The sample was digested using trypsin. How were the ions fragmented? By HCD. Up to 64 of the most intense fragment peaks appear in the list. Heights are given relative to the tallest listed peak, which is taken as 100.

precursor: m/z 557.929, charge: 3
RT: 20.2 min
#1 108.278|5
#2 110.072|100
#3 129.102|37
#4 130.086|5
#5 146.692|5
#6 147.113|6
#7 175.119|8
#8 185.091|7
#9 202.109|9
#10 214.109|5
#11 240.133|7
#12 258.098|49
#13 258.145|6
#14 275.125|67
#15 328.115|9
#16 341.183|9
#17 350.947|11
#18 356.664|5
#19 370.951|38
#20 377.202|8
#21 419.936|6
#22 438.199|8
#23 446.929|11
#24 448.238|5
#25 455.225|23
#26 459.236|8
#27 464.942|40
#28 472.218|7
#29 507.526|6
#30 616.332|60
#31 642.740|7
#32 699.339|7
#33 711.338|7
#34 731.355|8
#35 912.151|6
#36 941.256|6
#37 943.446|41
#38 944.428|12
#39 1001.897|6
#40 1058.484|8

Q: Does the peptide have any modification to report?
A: No modification to report.

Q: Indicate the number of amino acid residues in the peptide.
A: Length: 15 residues.

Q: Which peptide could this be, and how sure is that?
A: HHPDKNPDDPAATEK (99%)

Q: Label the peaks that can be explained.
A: [(147.113, "y1"), (377.202, "y3"), (448.238, "y4"), (616.332, "y6"), (731.355, "y7"), (943.446, "y9"), (472.218, "y9^2+"), (699.339, "y13^2+"), (275.125, "b2"), (129.102, "y1-18"), (130.086, "y1-17"), (258.145, "y2-18"), (711.338, "b6-18"), (356.664, "b6-17^2+"), (240.133, "PAA internal"), (328.115, "PDD internal"), (341.183, "PDK internal"), (455.225, "PDKN internal"), (110.072, "immonium H")]

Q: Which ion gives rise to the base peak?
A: m/z 110.072 is assigned as immonium H, that is, the immonium ion of histidine.

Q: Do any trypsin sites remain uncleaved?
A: Yes, 1; the enzyme did not cut after K5.

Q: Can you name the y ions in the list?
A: y1, y3, y4, y6, y7, y9 and y13.

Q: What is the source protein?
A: DnaJ homolog subfamily C member 5B (DNAJC5B, Q9UF47), residues 46 to 60.